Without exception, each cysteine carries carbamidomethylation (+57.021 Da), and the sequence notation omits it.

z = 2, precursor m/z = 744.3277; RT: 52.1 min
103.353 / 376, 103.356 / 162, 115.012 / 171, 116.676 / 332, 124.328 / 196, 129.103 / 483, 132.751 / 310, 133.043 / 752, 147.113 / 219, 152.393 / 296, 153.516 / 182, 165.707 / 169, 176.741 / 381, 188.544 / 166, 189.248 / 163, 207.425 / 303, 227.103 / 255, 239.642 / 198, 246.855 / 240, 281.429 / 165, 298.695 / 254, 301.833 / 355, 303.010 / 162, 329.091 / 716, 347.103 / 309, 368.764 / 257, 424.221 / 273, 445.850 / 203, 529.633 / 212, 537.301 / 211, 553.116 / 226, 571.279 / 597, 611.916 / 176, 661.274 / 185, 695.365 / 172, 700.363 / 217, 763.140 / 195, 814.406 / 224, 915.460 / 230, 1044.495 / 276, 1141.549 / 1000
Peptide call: EGCPETNYLNYK [confident]
Modifications: only the fixed ones
Precursor error: +0.7 ppm
Matched intensity: 46%
Backbone bonds with an ion: 8 of 11
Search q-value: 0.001
Source protein: Zona pellucida sperm-binding protein 2 (ZP2, A0A2B4RGS2)
Position in protein: 226-237
Order taken from the database: E1-C3, N10-Y11
Annotated peaks: [(147.113, "y1"), (424.221, "y3"), (537.301, "y4"), (700.363, "y5"), (814.406, "y6"), (915.460, "y7"), (1044.495, "y8"), (1141.549, "y9"), (571.279, "y9^2"), (347.103, "b3"), (129.103, "y1-18"), (329.091, "b3-18"), (133.043, "imm(C(cam))")]

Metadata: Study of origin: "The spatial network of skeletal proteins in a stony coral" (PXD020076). Origin (species): Stylophora pistillata. Recorded for this sample: material: skeleton (cleaned skeletal powder); treatment: BS3 cross-linking; extract: EDTA-soluble skeletal organic matrix. Digestion was done with trypsin. Instrument of acquisition: Q Exactive HF.